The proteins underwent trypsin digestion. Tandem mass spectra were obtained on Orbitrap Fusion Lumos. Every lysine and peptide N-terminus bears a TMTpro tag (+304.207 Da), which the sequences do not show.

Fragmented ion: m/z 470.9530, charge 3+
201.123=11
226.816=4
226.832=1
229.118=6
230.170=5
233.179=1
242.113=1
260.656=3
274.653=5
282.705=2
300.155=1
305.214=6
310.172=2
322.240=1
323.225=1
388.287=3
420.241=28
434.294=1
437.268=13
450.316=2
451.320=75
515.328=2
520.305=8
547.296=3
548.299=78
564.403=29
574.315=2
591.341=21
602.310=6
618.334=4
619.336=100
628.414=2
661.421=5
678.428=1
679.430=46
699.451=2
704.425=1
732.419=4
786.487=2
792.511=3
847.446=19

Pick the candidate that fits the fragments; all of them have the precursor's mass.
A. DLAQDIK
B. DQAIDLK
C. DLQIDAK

B

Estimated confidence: 99%
Ions assigned:
m/z 201.12: int ID-CO
m/z 229.12: int ID
m/z 282.71: y2 2+
m/z 300.16: int AID
m/z 305.21: cleaved tag
m/z 420.24: b1
m/z 434.29: y1-NH3
m/z 451.32: y1
m/z 520.31: a2
m/z 548.30: b2
m/z 564.40: y2
m/z 591.34: a3
m/z 602.31: b3-NH3
m/z 619.34: b3
m/z 661.42: y3-H2O
m/z 679.43: y3
m/z 704.43: a4
m/z 732.42: b4
m/z 792.51: y4
m/z 847.45: b5